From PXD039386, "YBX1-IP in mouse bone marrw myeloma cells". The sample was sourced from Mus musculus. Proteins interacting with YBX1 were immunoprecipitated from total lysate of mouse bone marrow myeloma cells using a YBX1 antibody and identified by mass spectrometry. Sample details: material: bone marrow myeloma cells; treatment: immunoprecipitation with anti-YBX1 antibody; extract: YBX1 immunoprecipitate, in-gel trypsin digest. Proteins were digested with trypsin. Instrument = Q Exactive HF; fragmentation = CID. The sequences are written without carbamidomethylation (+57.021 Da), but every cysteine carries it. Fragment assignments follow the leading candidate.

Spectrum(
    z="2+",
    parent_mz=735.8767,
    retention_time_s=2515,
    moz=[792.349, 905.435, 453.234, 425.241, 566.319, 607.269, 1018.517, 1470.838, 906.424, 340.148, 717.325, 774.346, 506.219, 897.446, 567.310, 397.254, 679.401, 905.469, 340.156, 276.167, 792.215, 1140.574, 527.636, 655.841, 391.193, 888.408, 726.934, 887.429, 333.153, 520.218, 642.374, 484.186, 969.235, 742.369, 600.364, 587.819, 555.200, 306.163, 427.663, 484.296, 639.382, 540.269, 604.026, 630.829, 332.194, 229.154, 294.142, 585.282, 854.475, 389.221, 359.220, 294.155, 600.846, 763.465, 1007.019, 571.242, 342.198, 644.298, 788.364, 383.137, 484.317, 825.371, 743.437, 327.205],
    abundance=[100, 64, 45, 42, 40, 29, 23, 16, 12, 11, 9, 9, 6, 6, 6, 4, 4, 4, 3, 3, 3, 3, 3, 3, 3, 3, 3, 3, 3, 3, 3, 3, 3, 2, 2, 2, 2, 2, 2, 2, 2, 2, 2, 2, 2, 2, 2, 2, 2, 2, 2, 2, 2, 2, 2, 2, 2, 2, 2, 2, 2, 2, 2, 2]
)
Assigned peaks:
mz,ion
276.167,y2 +TR
391.193,y3 +D
506.219,y4 +D
607.269,y5 +T
792.349,y7 +GQ
905.435,y8 +L
1018.517,y9 +L
340.148,b3 +(pyro)-EID
453.234,b4 +L
566.319,b5 +L
679.401,b6 +L
774.346,y7-H2O
887.429,y8-H2O
888.408,y8-NH3
425.241,a4
Candidate peptides:
1. (pyro)-EIDLLLGQTDDTR [75%]